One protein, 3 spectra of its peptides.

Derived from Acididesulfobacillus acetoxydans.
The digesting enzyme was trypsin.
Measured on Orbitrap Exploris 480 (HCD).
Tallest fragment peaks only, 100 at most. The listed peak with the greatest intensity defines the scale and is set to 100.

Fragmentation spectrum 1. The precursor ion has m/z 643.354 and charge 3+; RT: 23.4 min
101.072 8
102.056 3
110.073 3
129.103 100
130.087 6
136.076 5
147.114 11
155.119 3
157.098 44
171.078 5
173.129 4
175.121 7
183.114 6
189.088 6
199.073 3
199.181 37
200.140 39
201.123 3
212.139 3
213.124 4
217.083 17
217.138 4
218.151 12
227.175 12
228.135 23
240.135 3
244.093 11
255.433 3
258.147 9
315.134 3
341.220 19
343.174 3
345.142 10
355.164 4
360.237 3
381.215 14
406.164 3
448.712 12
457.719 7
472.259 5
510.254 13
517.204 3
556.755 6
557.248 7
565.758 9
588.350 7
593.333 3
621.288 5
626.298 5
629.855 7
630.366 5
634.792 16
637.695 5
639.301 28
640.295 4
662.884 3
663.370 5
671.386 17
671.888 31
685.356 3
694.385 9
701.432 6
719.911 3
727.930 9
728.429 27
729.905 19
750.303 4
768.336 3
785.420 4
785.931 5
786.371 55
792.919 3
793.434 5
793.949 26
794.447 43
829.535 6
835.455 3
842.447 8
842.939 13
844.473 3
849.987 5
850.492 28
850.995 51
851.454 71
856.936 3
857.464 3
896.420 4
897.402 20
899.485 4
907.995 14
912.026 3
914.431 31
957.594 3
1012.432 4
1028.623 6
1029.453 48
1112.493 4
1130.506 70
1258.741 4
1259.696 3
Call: IINEAETEAQKIVERGK
Chance of being right: 99%
Next best: none
Assigned peaks:
* 147.11 = y1
* 360.24 = y3
* 588.35 = y5
* 701.43 = y6
* 829.54 = y7
* 957.59 = y8
* 1028.62 = y9
* 1258.74 = y11
* 629.86 = y11^2
* 694.39 = y12^2
* 729.91 = y13^2
* 851.45 = y15^2
* 908.00 = y16^2
* 227.18 = b2
* 341.22 = b3
* 129.10 = y1-18
* 130.09 = y1-17
* 472.26 = y4-17
* 785.42 = y14-18^2
* 842.45 = y15-18^2
* 842.94 = y15-17^2
* 899.49 = y16-17^2
* 199.18 = a2
* 315.13 = int NEA
* 343.17 = int ERG
* 101.07 = Imm-Q
* 102.06 = Imm-E
Probably co-isolated: GVTDQFEEYAK, 2+, precursor 643.80. Ions: b2 157.10, y2 218.15, b3 258.15, y3 381.22, y5 639.30, y6 786.37, y7 914.43, y8 1029.45, y9 1130.51

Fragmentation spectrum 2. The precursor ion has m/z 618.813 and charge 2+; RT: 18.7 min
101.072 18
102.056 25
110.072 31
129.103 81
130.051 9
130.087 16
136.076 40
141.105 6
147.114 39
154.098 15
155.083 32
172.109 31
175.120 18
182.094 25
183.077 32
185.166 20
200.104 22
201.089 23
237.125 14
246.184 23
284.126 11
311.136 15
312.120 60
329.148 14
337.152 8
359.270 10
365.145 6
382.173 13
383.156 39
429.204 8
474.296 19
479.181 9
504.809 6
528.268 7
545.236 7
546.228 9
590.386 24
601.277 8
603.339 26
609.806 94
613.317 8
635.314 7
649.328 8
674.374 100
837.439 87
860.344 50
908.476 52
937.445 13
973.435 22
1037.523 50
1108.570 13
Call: QAEAYAEDIVK
Chance of being right: 99%
Next best: none
Assigned peaks:
* 147.11 = y1
* 246.18 = y2
* 359.27 = y3
* 474.30 = y4
* 603.34 = y5
* 674.37 = y6
* 837.44 = y7
* 908.48 = y8
* 1037.52 = y9
* 1108.57 = y10
* 200.10 = b2
* 329.15 = b3
* 129.10 = y1-18
* 130.09 = y1-17
* 182.09 = b2-18
* 183.08 = b2-17
* 311.14 = b3-18
* 312.12 = b3-17
* 382.17 = b4-18
* 383.16 = b4-17
* 545.24 = b5-18
* 546.23 = b5-17
* 860.34 = b8-18
* 973.44 = b9-18
* 101.07 = a1
* 172.11 = a2
* 609.81 = parent-18^2
* 201.09 = int AE
* 429.20 = int AEDI
* 479.18 = int YAED
* 102.06 = Imm-E
* 136.08 = Imm-Y

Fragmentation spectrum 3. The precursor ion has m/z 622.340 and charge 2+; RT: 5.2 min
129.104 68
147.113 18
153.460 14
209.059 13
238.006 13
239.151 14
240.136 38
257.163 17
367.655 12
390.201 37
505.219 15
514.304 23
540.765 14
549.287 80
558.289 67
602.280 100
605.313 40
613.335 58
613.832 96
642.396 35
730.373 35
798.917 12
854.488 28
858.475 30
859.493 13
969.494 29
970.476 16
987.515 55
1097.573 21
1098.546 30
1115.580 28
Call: KQEKKPDNEK
Chance of being right: 99%
Next best: none
Assigned peaks:
* 147.11 = y1
* 390.20 = y3
* 505.22 = y4
* 602.28 = y5
* 730.37 = y6
* 858.48 = y7
* 987.52 = y8
* 1115.58 = y9
* 558.29 = y9^2
* 257.16 = b2
* 514.30 = b4
* 642.40 = b5
* 854.49 = b7
* 1097.57 = b9
* 549.29 = b9^2
* 129.10 = y1-18
* 969.49 = y8-18
* 970.48 = y8-17
* 1098.55 = y9-17
* 239.15 = b2-18
* 240.14 = b2-17
* 540.77 = b9-17^2
* 613.34 = parent-18^2
* 613.83 = parent-17^2

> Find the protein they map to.
Archaeal/vacuolar-type H+-ATPase subunit H (DEACI_0853, A0A8S0W506).

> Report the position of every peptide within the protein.
IINEAETEAQKIVERGK (65-81), QAEAYAEDIVK (96-106), KQEKKPDNEK (160-169).

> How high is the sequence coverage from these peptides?
In residues: 38 of 179, or 21%.